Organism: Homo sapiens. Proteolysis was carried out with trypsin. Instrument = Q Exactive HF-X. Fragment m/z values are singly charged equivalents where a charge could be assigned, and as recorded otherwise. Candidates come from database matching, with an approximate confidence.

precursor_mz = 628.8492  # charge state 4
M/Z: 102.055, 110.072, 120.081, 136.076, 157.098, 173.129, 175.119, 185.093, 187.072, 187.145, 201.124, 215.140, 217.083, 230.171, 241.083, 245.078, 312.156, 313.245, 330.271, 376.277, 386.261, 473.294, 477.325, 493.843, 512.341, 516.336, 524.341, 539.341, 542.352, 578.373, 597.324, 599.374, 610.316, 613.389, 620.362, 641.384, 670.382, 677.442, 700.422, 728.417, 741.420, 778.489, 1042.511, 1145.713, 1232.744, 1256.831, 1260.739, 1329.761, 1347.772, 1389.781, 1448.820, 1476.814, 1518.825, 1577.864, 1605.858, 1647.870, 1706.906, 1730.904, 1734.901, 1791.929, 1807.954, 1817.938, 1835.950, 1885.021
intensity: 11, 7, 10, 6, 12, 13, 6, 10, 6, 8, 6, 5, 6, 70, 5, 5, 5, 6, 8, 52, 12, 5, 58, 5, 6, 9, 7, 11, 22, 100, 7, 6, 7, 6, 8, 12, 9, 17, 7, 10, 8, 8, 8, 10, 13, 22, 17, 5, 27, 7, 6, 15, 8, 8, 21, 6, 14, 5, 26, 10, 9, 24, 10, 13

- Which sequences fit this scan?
  SPK(+229.16)GEFK(+229.16)DEEETVTTK(+229.16)
Match probability: 99%
Other possibilities: none close

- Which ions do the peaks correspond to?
  y3 at 578.373 | tag ion at 230.171 | y2 at 477.325 | y1 at 376.277 | b8 at 1347.772 | b11 at 1734.901 | b12-H2O at 1817.938 | b3 at 542.352 | b10 at 1605.858 | y4 at 677.442 | b9 at 1476.814 | a11 at 1706.906 | b7 at 1232.744 | int. TV-CO at 173.129 | a2 at 157.098 | int. PK(+229.16)GE at 641.384 | Imm-E at 102.055 | b5 at 728.417 | b2 at 185.093 | Imm-F at 120.081 | b12 at 1835.950 | int. PK(+229.16)GEFK(+229.16) at 1145.713 | a12 at 1807.954 | int. FK(+229.16)D at 620.362 | a10 at 1577.864 | y5 at 778.489 | a5 at 700.422 | b3-H2O at 524.341 | b4 at 599.374 | int. DE-CO at 217.083 | int. GE at 187.072 | a9 at 1448.820 | int. TV at 201.124 | int. PK(+229.16)G at 512.341 | int. K(+229.16)D at 473.294 | int. DE at 245.078 | b8-H2O at 1329.761

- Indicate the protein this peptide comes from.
  Clathrin interactor 1 (CLINT1, Q14677), residues 245 to 260.

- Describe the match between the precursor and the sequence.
  The computed m/z is 628.8492; the error is therefore 0.0 ppm.

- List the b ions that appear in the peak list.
  b2, b3, b4, b5, b7, b8, b9, b10, b11 and b12.